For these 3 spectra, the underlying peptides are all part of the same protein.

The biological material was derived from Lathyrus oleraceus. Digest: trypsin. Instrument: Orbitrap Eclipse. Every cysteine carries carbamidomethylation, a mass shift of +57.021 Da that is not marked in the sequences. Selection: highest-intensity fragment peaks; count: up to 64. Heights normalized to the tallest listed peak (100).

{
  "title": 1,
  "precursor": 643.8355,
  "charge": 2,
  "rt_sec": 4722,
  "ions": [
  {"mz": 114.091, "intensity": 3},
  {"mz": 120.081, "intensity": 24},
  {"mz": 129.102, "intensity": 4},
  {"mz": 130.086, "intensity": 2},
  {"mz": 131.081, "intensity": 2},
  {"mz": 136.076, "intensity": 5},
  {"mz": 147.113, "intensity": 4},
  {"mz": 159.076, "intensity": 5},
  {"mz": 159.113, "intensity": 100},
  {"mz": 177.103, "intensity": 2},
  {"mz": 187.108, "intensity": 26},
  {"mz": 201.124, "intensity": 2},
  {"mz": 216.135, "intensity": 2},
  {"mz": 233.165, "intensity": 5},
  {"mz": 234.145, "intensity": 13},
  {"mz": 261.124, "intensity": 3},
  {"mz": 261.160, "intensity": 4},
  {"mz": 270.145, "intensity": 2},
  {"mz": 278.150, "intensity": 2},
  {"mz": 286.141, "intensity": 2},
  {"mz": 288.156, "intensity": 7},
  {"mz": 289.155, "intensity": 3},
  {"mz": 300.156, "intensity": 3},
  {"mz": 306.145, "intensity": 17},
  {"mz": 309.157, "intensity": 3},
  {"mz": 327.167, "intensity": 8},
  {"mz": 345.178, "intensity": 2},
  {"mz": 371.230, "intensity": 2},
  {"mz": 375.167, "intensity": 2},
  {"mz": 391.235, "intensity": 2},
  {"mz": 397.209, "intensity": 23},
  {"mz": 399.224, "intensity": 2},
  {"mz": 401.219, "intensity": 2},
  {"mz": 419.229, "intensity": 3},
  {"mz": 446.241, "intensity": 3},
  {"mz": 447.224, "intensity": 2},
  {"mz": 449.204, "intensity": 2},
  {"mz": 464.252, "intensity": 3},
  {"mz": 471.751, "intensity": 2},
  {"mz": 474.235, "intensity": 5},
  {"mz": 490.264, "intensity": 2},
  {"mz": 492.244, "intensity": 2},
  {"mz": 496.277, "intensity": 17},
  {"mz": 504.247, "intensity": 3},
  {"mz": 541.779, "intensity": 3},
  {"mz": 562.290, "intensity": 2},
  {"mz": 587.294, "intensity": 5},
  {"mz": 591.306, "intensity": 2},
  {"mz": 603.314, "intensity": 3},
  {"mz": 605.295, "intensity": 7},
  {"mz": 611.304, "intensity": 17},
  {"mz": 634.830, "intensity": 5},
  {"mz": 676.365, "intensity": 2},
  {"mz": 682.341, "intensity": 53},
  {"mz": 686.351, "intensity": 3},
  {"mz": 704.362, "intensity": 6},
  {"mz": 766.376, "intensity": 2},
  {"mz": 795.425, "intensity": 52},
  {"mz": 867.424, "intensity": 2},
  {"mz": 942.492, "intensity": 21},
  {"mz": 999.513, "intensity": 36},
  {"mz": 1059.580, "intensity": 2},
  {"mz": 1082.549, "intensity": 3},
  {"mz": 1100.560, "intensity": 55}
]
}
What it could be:
- SVTGFLADVYSK | very strong
Marked peaks: F immonium at 120.081, y1-H2O at 129.102, y1-NH3 at 130.086, internal TG-CO at 131.081, Y immonium at 136.076, y1 at 147.113, internal TG at 159.076, a2 at 159.113, b2 at 187.108, internal VT at 201.124, y2-H2O at 216.135, internal FL-CO at 233.165, y2 at 234.145, internal FL at 261.160, b3-H2O at 270.145, internal ADV at 286.141, b3 at 288.156, internal LAD at 300.156, internal TGF at 306.145, b4-H2O at 327.167, b4 at 345.178, y3 at 397.209, internal LADV at 399.224, internal TGFL at 419.229, internal FLAD at 447.224, internal ADVY at 449.204, a5 at 464.252, y8^2+ at 471.751, b5-H2O at 474.235, b5 at 492.244, y4 at 496.277, y10-H2O^2+ at 541.779, y5 at 611.304, precursor-H2O^2+ at 634.830, b7 at 676.365, y6 at 682.341, y7 at 795.425, y8 at 942.492, y9 at 999.513, y10-H2O at 1082.549, y10 at 1100.560

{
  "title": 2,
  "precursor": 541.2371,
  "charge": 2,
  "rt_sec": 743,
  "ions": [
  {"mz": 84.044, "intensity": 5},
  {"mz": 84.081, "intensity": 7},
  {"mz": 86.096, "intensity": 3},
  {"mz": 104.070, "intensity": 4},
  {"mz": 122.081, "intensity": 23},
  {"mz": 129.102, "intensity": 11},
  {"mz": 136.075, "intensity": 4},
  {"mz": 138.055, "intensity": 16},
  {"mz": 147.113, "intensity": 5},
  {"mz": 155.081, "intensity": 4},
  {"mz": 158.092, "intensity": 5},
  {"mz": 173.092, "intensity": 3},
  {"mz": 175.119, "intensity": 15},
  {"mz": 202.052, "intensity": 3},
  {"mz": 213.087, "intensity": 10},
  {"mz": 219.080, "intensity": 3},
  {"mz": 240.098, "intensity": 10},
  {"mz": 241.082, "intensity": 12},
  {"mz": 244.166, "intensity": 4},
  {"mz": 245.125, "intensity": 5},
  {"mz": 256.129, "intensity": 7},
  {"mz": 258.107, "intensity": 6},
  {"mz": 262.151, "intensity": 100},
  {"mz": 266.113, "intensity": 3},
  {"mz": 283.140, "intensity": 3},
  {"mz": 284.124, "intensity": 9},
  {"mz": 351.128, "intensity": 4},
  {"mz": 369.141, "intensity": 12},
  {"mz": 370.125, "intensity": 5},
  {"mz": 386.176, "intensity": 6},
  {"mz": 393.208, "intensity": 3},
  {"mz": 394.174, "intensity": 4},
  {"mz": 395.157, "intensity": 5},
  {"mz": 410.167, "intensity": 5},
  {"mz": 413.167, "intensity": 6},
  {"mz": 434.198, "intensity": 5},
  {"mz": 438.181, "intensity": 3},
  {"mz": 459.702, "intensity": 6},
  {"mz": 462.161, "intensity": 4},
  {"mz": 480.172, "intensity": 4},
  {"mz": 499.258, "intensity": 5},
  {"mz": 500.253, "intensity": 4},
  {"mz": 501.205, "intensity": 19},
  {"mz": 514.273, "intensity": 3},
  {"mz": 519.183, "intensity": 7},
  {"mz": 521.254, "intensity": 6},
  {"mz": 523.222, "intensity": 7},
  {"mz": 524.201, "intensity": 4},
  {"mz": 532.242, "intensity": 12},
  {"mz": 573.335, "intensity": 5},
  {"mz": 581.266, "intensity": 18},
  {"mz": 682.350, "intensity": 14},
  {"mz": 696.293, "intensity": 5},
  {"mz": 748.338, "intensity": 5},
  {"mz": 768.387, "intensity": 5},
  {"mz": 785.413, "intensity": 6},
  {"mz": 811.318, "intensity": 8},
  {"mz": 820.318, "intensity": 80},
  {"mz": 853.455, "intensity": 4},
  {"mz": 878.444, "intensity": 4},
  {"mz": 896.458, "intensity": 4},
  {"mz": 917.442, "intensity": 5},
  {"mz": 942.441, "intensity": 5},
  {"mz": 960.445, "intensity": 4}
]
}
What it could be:
- GGRDDFGDSR | very strong
Marked peaks: y1-NH3 at 158.092, y1 at 175.119, y2-NH3 at 245.125, y2 at 262.151, b4 at 386.176, y4 at 434.198, b5 at 501.205, y5 at 581.266, y6 at 696.293, y7 at 811.318, b8 at 820.318

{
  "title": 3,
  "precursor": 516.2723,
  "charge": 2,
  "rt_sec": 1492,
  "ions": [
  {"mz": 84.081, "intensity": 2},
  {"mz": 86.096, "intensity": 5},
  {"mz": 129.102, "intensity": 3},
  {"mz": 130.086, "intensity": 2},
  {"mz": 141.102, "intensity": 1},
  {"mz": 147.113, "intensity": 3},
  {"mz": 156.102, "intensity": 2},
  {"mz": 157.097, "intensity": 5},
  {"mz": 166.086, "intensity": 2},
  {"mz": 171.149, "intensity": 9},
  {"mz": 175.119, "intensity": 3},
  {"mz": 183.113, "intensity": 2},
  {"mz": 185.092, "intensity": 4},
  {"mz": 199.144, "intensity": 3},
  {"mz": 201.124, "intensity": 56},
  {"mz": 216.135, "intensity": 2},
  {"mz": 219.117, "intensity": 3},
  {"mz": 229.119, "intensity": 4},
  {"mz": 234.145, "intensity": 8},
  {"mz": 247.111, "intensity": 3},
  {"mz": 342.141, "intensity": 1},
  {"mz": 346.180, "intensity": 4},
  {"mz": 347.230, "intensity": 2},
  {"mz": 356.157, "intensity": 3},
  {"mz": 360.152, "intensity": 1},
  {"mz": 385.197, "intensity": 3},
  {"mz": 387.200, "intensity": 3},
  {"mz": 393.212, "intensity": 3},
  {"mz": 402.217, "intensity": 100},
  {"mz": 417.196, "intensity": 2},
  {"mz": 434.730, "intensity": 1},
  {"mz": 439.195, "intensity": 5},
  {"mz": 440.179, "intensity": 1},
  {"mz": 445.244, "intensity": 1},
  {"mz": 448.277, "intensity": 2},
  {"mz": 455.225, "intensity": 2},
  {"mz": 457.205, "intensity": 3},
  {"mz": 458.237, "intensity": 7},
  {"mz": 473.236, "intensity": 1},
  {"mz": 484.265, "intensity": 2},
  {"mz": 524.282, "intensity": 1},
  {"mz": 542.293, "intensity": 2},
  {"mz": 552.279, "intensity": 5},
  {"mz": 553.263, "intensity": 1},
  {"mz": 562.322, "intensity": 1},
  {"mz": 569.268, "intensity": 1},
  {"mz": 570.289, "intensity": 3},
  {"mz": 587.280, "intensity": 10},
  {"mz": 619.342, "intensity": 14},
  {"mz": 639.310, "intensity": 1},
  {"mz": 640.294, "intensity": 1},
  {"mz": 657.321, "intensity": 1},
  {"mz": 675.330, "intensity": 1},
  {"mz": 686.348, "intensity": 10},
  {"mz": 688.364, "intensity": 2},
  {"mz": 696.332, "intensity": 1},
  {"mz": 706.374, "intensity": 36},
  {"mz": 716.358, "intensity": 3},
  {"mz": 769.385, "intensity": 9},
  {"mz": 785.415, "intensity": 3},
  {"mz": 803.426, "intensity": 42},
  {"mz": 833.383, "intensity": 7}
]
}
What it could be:
- DIPSGNTISK | very strong
Marked peaks: K-NH3 immonium at 84.081, L/I immonium at 86.096, y1-H2O at 129.102, y1-NH3 at 130.086, y1 at 147.113, internal PS-CO at 157.097, internal PS at 185.092, a2 at 201.124, y2-H2O at 216.135, b2 at 229.119, y2 at 234.145, y3 at 347.230, internal PSGN at 356.157, internal SGNT at 360.152, y8-H2O^2+ at 393.212, y8^2+ at 402.217, y4 at 448.277, internal PSGNT at 457.205, y5 at 562.322, internal PSGNTI at 570.289, y6 at 619.342, y7-H2O at 688.364, y7 at 706.374, y8-H2O at 785.415, y8 at 803.426
Probably mixed in: VVM[+15.9949]VEAPDR/2 at m/z 516.26, with y1 at 175.119, b2 at 199.144, b3 at 346.180, y3 at 387.200, y4 at 458.237, y5 at 587.280, y6 at 686.348, y7 at 833.383

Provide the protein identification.
RNA helicase (KIW84_030752, A0A9D4XTH6, Pisum sativum).

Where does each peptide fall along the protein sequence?
SVTGFLADVYSK (582-593), DIPSGNTISK (628-637), GGRDDFGDSR (696-705).

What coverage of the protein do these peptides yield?
32/784 residues (4%).